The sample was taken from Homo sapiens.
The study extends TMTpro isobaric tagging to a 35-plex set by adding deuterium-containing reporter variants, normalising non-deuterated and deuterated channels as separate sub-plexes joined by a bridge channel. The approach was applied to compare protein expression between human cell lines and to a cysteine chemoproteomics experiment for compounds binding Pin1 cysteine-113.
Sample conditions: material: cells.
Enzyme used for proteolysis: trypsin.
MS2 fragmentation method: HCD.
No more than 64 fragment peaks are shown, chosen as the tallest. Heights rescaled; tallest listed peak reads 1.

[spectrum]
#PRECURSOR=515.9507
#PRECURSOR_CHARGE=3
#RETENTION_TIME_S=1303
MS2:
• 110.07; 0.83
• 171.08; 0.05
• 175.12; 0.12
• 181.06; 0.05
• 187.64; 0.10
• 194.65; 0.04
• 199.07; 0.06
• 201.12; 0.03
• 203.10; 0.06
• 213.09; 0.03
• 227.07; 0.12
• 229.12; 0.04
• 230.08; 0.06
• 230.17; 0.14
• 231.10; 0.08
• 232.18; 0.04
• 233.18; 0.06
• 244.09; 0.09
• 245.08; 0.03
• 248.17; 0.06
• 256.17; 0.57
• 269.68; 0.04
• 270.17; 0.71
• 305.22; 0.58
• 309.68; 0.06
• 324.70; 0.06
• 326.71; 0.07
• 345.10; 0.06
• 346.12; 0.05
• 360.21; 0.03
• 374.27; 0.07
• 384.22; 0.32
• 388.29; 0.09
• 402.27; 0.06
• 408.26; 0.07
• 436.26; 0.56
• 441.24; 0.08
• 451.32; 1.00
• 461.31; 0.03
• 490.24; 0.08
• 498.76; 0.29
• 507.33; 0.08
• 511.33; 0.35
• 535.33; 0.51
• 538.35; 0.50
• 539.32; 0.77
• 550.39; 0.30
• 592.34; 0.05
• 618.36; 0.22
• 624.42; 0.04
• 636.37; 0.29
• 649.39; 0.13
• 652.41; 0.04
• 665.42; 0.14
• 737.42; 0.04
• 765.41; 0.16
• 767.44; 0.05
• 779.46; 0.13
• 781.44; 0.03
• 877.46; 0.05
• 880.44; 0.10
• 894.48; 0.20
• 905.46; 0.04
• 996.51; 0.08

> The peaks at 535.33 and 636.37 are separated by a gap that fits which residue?
The spacing of 101.04 matches threonine (T), whose residue mass is 101.05.

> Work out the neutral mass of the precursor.
By the relation M = (m/z − 1.00728) × 3, M is 1544.830 Da.

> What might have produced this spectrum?
1) [TMTpro]-MVTEDQSK[TMTpro] - 99%

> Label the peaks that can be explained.
  269.68 y2++
  305.22 cleaved tag
  324.70 y3-H2O++
  346.12 TED internal
  408.26 a1
  436.26 b1
  451.32 y1
  507.33 a2
  535.33 b2
  538.35 y2
  618.36 b3-H2O
  636.37 b3
  649.39 y3-NH3
  737.42 a4
  765.41 b4
  781.44 y4
  880.44 b5

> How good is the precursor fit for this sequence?
The error is -4.0 ppm relative to the theoretical m/z of 515.9528.

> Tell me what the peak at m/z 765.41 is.
m/z 765.41 is due to b4, that is, the first 4 residues (MVTE), charge 1+.

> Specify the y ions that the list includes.
y1, y2 and y4.

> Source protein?
Large ribosomal subunit protein mL39 (MRPL39, Q9NYK5), residues 323 to 330.